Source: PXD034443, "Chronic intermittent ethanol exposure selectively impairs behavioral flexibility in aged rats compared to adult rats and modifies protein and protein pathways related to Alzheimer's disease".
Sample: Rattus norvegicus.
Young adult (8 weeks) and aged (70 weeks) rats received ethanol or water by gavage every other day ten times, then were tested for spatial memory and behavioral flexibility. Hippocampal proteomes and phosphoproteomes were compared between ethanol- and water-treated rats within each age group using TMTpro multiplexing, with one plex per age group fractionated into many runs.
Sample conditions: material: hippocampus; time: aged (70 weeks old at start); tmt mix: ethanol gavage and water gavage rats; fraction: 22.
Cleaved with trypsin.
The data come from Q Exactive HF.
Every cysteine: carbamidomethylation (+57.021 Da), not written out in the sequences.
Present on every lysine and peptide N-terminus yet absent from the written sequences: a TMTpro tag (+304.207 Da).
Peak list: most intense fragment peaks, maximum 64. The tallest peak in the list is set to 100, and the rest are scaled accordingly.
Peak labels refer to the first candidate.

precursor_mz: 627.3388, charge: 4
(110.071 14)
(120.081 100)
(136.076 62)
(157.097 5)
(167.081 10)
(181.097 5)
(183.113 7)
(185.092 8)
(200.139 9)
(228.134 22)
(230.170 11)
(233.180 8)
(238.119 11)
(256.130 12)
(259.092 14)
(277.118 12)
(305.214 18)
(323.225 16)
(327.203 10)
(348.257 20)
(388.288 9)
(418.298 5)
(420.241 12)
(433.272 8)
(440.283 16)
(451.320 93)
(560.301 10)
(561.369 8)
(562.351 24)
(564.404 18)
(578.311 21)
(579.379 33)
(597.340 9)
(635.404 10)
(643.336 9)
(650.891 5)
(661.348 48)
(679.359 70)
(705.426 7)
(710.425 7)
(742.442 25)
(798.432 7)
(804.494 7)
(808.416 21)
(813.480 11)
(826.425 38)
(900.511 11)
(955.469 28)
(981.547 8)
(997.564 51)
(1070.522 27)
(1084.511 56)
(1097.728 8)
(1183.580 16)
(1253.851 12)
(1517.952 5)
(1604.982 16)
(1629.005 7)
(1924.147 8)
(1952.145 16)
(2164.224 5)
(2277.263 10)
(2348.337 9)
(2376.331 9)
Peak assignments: y1 451.320 | y2 579.379 | y3 742.442 | y4 813.480 | y5 900.511 | y6 997.564 | b1 420.241 | b3 578.311 | b4 679.359 | b5 826.425 | b6 955.469 | b7 1084.511 | b8 1183.580 | y2-H2O 561.369 | y2-NH3 562.351 | b3-H2O 560.301 | b4-H2O 661.348 | b5-H2O 808.416 | a5 798.432 | internal PS-CO 157.097 | internal PS-H2O 167.081 | internal PS 185.092 | internal VQ-CO 200.139 | internal VQ 228.134 | internal PSA-H2O 238.119 | internal PSA 256.130 | internal EE 259.092 | internal FE 277.118 | internal VVQ 327.203 | F immonium 120.081 | Y immonium 136.076 | whole tag 305.214
Candidate peptides:
1. N[Deamidated]ASTFEEVVQVPSAYQK (99%)
Mods: deamidation on N1 | Chemical formula: C100[13C]14H178N22[15N]4O36 | Monoisotopic mass: 2505.3248 Da | Precursor mass error: +0.5 ppm | Matched intensity: 73% | Cleavages seen: 13 of 16 | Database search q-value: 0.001 | Measured neutral mass: 2505.326 Da | Order taken from the database: A2-S3, V9-V11